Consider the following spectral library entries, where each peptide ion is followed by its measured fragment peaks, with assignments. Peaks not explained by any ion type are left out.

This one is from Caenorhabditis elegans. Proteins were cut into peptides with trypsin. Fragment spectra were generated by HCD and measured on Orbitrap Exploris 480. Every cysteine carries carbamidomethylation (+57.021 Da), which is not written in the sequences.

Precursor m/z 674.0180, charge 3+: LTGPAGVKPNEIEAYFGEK
120.0803 [20] <F immonium>
127.0858 [35] <int GP-CO>
129.1017 [100] <y1-H2O>
130.0854 [13] <y1-NH3>
136.0754 [18] <Y immonium>
141.1020 [10] <int PA-CO>
147.1123 [25] <y1>
155.0809 [24] <int GP>
169.0962 [8] <int PA>
187.1433 [73] <a2>
197.1283 [25] <b2-H2O>
215.1374 [56] <b2>
226.1176 [16] <int GPA>
254.1493 [18] <b3-H2O>
283.1380 [12] <int GPAG>
325.1861 [10] <int PAGV>
333.1752 [28] <y3>
480.2407 [39] <y4>
583.6317 [56] <y16+++>
643.3046 [22] <y5>
648.7961 [11] <y11++>
712.8508 [30] <y12++>
714.3376 [41] <y6>
790.9057 [35] <y14++>
826.4153 [64] <y15++>
843.3850 [60] <y7>
866.4368 [10] <y16-NH3++>
874.9382 [25] <y16++>
903.4534 [95] <y17++>
945.4760 [14] <y18-NH3++>
953.9803 [51] <y18++>
956.4811 [16] <y8>
1296.6030 [84] <y11>
1424.7026 [19] <y12>
Match probability: 99%

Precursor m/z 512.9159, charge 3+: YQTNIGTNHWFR
120.0801 [21] <F immonium>
136.0750 [100] <Y immonium>
175.1185 [10] <y1>
216.0974 [19] <int TN>
230.1114 [3] <int QT>
275.1011 [6] <b2-NH3>
292.1277 [7] <b2>
322.1875 [3] <y2>
323.1659 [5] <y4++>
450.2201 [4] <y7-H2O++>
459.2194 [10] <y7++>
508.2629 [9] <y3>
515.7641 [12] <y8++>
614.7961 [5] <y10-NH3++>
623.3058 [10] <y10++>
678.8273 [13] <y11-NH3++>
759.3673 [7] <y5>
860.4147 [5] <y6>
917.4355 [31] <y7>
1030.5264 [5] <y8>
Match probability: 99%